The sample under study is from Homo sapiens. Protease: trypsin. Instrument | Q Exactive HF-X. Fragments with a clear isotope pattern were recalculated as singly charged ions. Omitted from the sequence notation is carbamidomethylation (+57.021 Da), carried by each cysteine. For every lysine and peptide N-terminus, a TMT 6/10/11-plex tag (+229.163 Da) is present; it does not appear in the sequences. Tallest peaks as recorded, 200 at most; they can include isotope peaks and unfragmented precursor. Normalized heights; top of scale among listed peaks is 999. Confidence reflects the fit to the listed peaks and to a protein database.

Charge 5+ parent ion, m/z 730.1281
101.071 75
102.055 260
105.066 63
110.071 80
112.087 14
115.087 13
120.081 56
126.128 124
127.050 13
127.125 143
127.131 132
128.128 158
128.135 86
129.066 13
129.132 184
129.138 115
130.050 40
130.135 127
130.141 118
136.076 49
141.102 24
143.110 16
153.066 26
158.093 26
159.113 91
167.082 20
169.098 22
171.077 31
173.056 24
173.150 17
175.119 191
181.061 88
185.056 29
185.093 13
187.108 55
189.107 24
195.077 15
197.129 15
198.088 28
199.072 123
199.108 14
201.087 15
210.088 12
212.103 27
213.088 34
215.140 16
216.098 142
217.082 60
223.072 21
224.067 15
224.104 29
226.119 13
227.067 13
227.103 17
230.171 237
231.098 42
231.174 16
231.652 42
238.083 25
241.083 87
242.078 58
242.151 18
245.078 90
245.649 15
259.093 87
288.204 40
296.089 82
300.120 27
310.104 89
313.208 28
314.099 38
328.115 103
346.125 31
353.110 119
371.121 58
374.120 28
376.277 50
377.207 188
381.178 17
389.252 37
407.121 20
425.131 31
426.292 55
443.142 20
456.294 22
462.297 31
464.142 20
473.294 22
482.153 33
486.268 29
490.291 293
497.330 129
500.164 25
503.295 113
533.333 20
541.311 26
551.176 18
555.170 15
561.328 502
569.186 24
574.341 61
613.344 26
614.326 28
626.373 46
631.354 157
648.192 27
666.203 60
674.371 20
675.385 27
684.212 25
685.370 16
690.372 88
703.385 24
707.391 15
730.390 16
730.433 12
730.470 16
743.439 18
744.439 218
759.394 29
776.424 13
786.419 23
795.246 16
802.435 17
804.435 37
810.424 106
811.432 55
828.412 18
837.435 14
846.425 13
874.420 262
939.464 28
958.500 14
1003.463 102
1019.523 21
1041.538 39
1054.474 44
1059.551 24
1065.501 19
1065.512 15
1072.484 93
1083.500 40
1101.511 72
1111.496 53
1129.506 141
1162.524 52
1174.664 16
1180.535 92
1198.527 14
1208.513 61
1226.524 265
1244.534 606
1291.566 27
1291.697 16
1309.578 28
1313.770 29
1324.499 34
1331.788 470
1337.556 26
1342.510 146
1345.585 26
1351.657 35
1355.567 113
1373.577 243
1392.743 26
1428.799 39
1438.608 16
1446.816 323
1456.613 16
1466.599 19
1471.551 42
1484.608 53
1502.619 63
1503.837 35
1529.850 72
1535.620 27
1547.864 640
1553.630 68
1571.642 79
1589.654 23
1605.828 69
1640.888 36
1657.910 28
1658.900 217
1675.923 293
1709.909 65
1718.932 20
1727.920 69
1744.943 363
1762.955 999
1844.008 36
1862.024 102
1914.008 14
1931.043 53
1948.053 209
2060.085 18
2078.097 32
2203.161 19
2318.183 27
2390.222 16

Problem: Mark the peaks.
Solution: y1 at 175.12, y2 at 288.20, y3 at 389.25, y4 at 503.30, y5 at 631.35, y6 at 744.44, y9 at 1331.79, y10 at 1446.82, y11 at 1547.86, y12 at 1675.92, y13 at 1762.96, y14 at 1862.02, y16 at 2078.10, b1 at 377.21, b2 at 490.29, b3 at 561.33, b4 at 690.37, y1-NH3 at 158.09, y4-NH3 at 486.27, y5-H2O at 613.34, y5-NH3 at 614.33, y9-H2O at 1313.77, y10-H2O at 1428.80, y11-H2O at 1529.85, y12-H2O at 1657.91, y12-NH3 at 1658.90, y13-H2O at 1744.94, y14-H2O at 1844.01, y15-H2O at 1931.04, y16-H2O at 2060.09, b2-CH4SO at 426.29, b3-CH4SO at 497.33, b4-CH4SO at 626.37, b5-H3PO4 at 759.39, b6-H3PO4 at 874.42, b7-H3PO4 at 1003.46, b10-H3PO4 at 1342.51, b11-H3PO4 at 1471.55, a2 at 462.30, a3 at 533.33, int(SV-CO) at 159.11, int(SV-H2O) at 169.10, int(GD) at 173.06, int(SV) at 187.11, int(TL-H2O) at 197.13, int(SQ-H2O) at 198.09, int(ES-H2O) at 199.07, int(AE) at 201.09, int(TE-H2O) at 213.09, int(TL) at 215.14, int(SQ) at 216.10, int(ES) at 217.08, int(DE-H2O) at 227.07, int(TE) at 231.10, int(EE-H2O) at 241.08, int(LQ) at 242.15, int(DE) at 245.08, int(EE) at 259.09, int(EES-H2O) at 328.12, int(EES) at 346.13, int(DEE) at 374.12, int(DK) at 473.29, int(TDK) at 574.34, int(TDKT) at 675.39, int(DKTE) at 703.39, imm Q at 101.07, imm E at 102.06, imm R-NH3 at 112.09, intact tag at 230.17, reporter ion at 126.13, reporter ion at 127.13, reporter ion at 127.13, reporter ion at 128.13, reporter ion at 128.14, reporter ion at 129.13, reporter ion at 129.14, reporter ion at 130.14, reporter ion at 130.14, intact tag isotope at 231.17

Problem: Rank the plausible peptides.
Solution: M[+15.9949]LAES[+79.9663]DES[+79.9663]GDEESVSQTDKTELQNTLR [highly likely]

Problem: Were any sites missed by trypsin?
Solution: 1 altogether: after K19.

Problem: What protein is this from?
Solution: Oxysterol-binding protein 1 (OSBP, P22059), residues 186 to 212.

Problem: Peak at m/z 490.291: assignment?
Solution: m/z 490.291 is identified as b2, representing the first 2 residues (ML), charge 1+.